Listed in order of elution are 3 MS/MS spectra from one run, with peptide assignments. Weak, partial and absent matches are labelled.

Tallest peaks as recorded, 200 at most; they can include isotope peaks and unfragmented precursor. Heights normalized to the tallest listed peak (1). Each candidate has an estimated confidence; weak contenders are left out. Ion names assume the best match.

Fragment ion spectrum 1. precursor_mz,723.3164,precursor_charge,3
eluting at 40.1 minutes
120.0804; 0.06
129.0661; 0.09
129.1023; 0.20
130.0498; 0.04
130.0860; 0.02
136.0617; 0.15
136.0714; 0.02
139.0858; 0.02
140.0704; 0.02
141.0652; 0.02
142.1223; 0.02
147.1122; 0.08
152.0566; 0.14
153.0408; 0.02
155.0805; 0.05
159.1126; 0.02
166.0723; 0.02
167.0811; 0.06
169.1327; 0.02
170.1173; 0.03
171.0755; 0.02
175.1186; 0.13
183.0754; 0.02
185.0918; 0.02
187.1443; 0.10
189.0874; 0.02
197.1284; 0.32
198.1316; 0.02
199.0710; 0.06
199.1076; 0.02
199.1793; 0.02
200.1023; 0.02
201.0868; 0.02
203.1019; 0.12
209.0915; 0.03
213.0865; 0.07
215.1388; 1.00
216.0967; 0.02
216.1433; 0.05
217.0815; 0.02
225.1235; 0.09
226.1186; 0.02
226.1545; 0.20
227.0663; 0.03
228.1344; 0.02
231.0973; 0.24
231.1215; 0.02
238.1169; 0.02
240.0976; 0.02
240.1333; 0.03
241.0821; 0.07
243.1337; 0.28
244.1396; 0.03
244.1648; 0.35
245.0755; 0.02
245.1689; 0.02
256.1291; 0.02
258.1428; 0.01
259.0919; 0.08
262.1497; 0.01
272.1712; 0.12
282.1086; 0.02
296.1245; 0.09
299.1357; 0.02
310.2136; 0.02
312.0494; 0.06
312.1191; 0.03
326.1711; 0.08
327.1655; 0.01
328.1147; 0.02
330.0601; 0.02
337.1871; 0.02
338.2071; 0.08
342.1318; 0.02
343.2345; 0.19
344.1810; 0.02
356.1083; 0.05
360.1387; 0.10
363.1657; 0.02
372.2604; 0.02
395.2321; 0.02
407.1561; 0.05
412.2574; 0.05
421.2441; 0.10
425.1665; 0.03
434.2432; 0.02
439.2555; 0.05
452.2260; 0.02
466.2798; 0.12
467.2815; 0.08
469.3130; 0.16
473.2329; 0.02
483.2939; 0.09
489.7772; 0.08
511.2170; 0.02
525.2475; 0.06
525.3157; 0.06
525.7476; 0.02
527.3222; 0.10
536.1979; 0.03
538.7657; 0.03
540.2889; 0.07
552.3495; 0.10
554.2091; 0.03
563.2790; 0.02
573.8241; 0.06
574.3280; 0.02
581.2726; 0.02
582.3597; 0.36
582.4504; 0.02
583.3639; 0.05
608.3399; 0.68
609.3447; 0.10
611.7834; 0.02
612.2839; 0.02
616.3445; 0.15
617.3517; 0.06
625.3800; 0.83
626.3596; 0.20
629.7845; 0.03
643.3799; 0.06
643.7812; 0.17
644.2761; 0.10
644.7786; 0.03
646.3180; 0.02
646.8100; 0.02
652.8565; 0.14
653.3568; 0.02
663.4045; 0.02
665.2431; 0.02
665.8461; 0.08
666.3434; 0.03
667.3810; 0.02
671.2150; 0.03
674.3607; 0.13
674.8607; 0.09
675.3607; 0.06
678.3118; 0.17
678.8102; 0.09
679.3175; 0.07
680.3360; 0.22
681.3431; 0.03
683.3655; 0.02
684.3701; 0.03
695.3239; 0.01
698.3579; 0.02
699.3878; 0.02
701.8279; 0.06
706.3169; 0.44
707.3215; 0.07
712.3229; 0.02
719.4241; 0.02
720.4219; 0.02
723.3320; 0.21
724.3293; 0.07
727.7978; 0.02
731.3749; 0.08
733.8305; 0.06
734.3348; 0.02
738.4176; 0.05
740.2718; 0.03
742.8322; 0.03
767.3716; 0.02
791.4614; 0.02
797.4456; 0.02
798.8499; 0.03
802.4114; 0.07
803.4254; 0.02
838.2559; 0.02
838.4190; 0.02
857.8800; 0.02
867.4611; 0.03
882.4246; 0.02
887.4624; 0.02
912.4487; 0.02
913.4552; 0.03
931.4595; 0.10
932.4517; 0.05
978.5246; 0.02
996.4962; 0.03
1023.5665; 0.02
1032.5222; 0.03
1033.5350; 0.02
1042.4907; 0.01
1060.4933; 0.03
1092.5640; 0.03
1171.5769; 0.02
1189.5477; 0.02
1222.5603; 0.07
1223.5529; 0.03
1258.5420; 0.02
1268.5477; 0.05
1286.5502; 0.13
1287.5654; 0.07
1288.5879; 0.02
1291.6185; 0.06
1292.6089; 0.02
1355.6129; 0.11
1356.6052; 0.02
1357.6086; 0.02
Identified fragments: y1 +K (147.1122), y2 +P (244.1648), y3 +K (372.2604), y4 +P (469.3130), y5 +M(ox) (616.3445), y6 +D (731.3749), y7 +A (802.4114), y8 +E (931.4595), y9 +E (1060.4933), y10 +E (1189.5477), b2 +EI (243.1337), y1-H2O (129.1023), y1-NH3 (130.0860), y2-H2O (226.1545), y5-CH4SO (552.3495), y6-CH4SO (667.3810), y7-CH4SO (738.4176), y8-CH4SO (867.4611), y9-CH4SO (996.4962), y9-H2O (1042.4907), y11-H3PO4 2+ (629.7845), y12-H3PO4 (1355.6129), y12-H3PO4 2+ (678.3118), y13-H3PO4 2+ (742.8322), y15-H3PO4 2+ (857.8800), b2-H2O (225.1235), b3-H2O (338.2071), b4-H2O (439.2555), b11-H3PO4 (1268.5477), a2 (215.1388), int(ITE-H2O) (326.1711), int(TEE-H2O) (342.1318), int(ITE) (344.1810), int(TEE) (360.1387), a2 M+1 (216.1433), b2 M+1 (244.1396), y2 M+1 (245.1689), y5 M+1 (617.3517), y12-H3PO4 2+ M+1 (678.8102), y12-H3PO4 2+ M+2 (679.3175), y12-H3PO4 M+1 (1356.6052), y12-H3PO4 M+2 (1357.6086)
First choice: EIITEEPS(ph)EEEADM(ox)PKPK (confident, 99%)
Modifications: phosphorylation on S8 and oxidation on M14 | Mass error: -0.3 ppm | Intensity explained: 30% | Bonds covered: 11 of 17

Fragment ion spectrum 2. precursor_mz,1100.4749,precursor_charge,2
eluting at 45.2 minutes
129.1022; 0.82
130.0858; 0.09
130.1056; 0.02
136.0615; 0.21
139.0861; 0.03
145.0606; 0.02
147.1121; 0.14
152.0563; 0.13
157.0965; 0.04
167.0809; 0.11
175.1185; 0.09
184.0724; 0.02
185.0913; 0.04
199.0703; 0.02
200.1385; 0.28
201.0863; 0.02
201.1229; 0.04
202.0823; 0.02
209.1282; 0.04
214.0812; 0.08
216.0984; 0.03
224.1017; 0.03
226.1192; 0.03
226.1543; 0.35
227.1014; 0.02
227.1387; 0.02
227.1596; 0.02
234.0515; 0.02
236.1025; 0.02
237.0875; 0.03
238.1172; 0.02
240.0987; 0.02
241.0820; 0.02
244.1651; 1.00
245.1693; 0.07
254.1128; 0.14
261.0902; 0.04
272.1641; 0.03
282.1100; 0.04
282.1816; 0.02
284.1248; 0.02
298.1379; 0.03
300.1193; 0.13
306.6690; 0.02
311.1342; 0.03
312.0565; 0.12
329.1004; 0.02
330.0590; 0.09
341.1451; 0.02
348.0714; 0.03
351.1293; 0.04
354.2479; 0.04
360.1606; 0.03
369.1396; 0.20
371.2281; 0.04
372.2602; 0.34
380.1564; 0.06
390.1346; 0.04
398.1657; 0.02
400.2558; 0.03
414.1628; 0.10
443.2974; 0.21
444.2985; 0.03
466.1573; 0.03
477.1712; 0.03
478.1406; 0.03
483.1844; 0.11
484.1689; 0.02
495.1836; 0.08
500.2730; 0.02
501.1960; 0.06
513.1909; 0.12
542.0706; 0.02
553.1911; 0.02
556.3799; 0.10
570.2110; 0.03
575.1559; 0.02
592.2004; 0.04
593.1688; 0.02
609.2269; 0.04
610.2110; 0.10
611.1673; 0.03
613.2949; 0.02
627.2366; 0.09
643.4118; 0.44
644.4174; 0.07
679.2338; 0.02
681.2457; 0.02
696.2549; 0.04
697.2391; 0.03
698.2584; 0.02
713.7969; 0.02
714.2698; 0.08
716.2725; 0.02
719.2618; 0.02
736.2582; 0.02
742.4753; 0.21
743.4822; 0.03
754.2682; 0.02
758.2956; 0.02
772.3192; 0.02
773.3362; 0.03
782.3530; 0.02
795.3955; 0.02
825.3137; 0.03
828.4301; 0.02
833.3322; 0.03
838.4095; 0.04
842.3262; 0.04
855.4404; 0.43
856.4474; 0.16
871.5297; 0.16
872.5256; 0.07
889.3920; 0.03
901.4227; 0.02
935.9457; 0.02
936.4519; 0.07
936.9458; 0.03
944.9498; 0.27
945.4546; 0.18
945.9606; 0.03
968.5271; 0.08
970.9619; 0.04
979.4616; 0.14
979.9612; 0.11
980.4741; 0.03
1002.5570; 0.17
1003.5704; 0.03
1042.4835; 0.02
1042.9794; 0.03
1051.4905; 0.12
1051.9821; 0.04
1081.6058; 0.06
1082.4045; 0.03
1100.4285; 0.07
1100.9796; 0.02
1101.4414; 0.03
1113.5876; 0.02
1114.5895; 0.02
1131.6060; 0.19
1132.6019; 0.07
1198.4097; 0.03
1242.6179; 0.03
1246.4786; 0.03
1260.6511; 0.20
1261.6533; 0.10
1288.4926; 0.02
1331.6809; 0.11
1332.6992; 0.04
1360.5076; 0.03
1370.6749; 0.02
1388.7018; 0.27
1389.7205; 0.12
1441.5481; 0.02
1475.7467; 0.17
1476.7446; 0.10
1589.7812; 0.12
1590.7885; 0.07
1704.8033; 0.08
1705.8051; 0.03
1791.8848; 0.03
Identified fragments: y1 +K (147.1121), y2 +P (244.1651), y3 +K (372.2602), y4 +A (443.2974), y5 +L (556.3799), y6 +S (643.4118), y7 +V (742.4753), y8 +E (871.5297), y9 +M (1002.5570), y10 +E (1131.6060), y11 +E (1260.6511), y12 +A (1331.6809), y13 +G (1388.7018), y14 +S (1475.7467), y15 +N (1589.7812), y15 2+ (795.3955), y16 +D (1704.8033), y18 2+ +PS (944.9498), b2 +SG (145.0606), b3 +S(ph) (312.0565), b6 +PSD (611.1673), y1-H2O (129.1022), y1-NH3 (130.0858), y2-H2O (226.1543), y2-NH3 (227.1387), y3-H2O (354.2479), y10-H2O (1113.5876), y11-H2O (1242.6179), y13-H2O (1370.6749), y18-H2O 2+ (935.9457), y18-NH3 2+ (936.4519), y19-H3PO4 2+ (979.4616), b3-H3PO4 (214.0812), b4-H3PO4 (311.1342), b5-H3PO4 (398.1657), b5-H2O (478.1406), b6-H3PO4 (513.1909), b6-H2O (593.1688), b7-H3PO4 (627.2366), b8-H3PO4 (714.2698), b10-H3PO4 (842.3262), b14-H3PO4 (1360.5076), precursor-H3PO4 2+ (1051.4905), int(PS-CO) (157.0965), int(PS-H2O) (167.0809), int(NS-H2O) (184.0724), int(PS) (185.0913), int(AK) (200.1385), int(AE) (201.0863), int(SL) (201.1229), int(NS) (202.0823), int(SGA) (216.0984), int(EM) (261.0902), int(PSD-H2O) (282.1100), int(PSD) (300.1193), int(MEV) (360.1606), int(VSLA) (371.2281), int(EEM) (390.1346), int(SLAK) (400.2558), int(PSDN) (414.1628), int(PSDNS) (501.1960), y1-H2O M+1 (130.1056), y2-H2O M+1 (227.1596), y2 M+1 (245.1693), y4 M+1 (444.2985), y6 M+1 (644.4174), y7 M+1 (743.4822), y8 M+1 (872.5256), y18-NH3 2+ M+1 (936.9458), y18 2+ M+1 (945.4546), y18 2+ M+2 (945.9606), y19-H3PO4 2+ M+1 (979.9612), y10-H2O M+1 (1114.5895), y10 M+1 (1132.6019), y11 M+1 (1261.6533), y14 M+1 (1476.7446), y15 M+1 (1590.7885), y16 M+1 (1705.8051)
First choice: SGS(ph)PSDNSGAEEMEVSLAKPK (confident, 98%)
Modifications: phosphorylation on S3 | Mass error: -2.3 ppm | Intensity explained: 69% | Bonds covered: 18 of 20

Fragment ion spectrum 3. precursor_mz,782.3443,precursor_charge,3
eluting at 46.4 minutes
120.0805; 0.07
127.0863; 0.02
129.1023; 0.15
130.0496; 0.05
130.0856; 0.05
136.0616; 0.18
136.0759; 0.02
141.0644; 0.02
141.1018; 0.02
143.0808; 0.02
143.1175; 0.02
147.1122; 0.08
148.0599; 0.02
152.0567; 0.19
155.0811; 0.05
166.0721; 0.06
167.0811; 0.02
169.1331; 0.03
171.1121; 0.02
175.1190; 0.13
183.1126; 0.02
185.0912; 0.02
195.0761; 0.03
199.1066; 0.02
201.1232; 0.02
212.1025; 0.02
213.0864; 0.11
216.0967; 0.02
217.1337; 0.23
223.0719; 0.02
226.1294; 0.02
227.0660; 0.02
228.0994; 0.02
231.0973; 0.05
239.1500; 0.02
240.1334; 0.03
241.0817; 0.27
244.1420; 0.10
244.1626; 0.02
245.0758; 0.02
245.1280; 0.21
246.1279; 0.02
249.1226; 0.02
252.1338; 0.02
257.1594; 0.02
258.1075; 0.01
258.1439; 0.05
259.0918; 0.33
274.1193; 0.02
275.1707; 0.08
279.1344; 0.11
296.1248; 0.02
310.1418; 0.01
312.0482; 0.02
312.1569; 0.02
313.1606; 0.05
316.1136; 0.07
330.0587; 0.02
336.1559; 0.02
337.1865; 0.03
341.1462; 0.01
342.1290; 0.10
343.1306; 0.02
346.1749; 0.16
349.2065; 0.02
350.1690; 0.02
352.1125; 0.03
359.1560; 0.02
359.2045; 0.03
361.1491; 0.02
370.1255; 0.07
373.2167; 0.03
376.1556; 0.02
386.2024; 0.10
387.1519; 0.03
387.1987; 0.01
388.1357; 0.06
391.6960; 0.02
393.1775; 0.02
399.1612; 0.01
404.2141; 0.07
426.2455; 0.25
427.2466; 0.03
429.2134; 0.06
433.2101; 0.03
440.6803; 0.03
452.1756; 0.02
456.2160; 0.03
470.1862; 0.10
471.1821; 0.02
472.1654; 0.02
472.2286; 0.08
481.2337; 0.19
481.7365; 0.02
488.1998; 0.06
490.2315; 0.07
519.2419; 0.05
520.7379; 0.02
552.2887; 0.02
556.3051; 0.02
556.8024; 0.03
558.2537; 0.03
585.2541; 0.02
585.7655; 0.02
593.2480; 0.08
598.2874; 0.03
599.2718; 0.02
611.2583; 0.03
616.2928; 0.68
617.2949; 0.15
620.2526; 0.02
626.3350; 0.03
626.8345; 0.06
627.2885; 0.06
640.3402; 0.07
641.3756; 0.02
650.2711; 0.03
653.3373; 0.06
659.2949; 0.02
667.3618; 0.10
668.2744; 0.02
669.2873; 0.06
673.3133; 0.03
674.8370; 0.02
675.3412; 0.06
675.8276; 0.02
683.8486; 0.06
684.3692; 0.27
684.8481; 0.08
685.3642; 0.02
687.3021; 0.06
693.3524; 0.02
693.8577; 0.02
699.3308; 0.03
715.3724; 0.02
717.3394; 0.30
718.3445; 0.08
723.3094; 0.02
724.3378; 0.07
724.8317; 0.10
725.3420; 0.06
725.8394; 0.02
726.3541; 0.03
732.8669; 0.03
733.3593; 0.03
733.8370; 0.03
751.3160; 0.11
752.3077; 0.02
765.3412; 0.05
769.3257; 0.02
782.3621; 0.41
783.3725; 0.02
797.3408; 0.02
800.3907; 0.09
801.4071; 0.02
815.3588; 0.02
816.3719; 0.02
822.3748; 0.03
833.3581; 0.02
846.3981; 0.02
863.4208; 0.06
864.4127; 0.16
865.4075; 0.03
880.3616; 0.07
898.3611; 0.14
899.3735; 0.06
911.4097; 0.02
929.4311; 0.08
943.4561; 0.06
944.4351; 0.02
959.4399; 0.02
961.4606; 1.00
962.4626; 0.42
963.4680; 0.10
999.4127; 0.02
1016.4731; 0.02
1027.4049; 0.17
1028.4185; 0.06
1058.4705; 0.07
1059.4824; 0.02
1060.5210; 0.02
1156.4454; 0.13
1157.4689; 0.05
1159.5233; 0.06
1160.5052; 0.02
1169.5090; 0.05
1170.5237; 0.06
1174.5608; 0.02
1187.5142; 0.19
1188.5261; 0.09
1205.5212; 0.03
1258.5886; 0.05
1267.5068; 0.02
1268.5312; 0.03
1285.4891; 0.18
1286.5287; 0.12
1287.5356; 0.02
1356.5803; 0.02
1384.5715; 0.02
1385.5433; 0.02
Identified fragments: y1 +K (147.1122), y2 +Q (275.1707), y3 +E (404.2141), y4 +D (519.2419), y5 +P (616.2928), y6 +T (717.3394), y7 +F (864.4127), y8 +P (961.4606), y8 2+ (481.2337), y9 +V (1060.5210), y12 2+ +EEE (724.3378), y16 2+ (911.4097), b2 +RS (244.1420), b5 +S(ph)IS (611.2583), b6 +G (668.2744), b7 +T (769.3257), b8 +E (898.3611), b9 +E (1027.4049), b10 +E (1156.4454), b11 +E (1285.4891), b12 +V (1384.5715), y1-H2O (129.1023), y1-NH3 (130.0856), y2-H2O (257.1594), y2-NH3 (258.1439), y3-H2O (386.2024), y5-H2O (598.2874), y5-NH3 (599.2718), y6-H2O (699.3308), y6-H2O 2+ (350.1690), y7-H2O (846.3981), y8-H2O (943.4561), y8-NH3 (944.4351), y8-H2O 2+ (472.2286), y17-NH3 2+ (959.4399), b2-H2O (226.1294), b3-H3PO4 (313.1606), b4-H3PO4 (426.2455), b5-H2O (593.2480), b6-H2O (650.2711), b7-H2O (751.3160), b7-NH3 (752.3077), b7-H2O 2+ (376.1556), b8-H3PO4 (800.3907), b8-H2O (880.3616), b8-H2O 2+ (440.6803), b9-H3PO4 (929.4311), b10-H3PO4 (1058.4705), b11-H3PO4 (1187.5142), b15-H3PO4 2+ (816.3719), a9 (999.4127), int(TP-CO) (171.1121), int(IS-H2O) (183.1126), int(PD-CO) (185.0912), int(TP) (199.1066), int(IS) (201.1232), int(PD) (213.0864), int(PF-CO) (217.1337), int(DE-H2O) (227.0660), int(TE) (231.0973), int(EE-H2O) (241.0817), int(DE) (245.0758), int(PF) (245.1280), int(FT) (249.1226), int(EQ) (258.1075), int(EE) (259.0918), int(PDE) (342.1290), int(PFT) (346.1749), int(EEE-H2O) (370.1255), int(EEE) (388.1357), int(PDEQ) (470.1862), int(PFTPD) (558.2537), immonium F (120.0805), int(PDE) M+1 (343.1306), b4-H3PO4 M+1 (427.2466), y8 2+ M+1 (481.7365), y5 M+1 (617.2949), y6 M+1 (718.3445), y8 M+1 (962.4626), y8 M+2 (963.4680), b10-H3PO4 M+1 (1059.4824), b11-H3PO4 M+1 (1188.5261)
First choice: RSS(ph)ISGTEEEEVPFTPDEQK (leaning, 80%); or RS(ph)SISGTEEEEVPFTPDEQK (doubtful, 20%)
The fragments leave the site open.

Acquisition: The sample was taken from Mus musculus. Lysis in 8 M urea/HEPES with phosphatase inhibitors, reduction with DTT, alkylation with iodoacetamide, immobilized trypsin digestion, AssayMAP Bravo desalting and TiO2 phosphopeptide enrichment; LC-MS/MS on a Q Exactive. Sample details: extract: phosphopeptides (titanium dioxide enrichment). enzyme=trypsin. The instrument used was Q Exactive.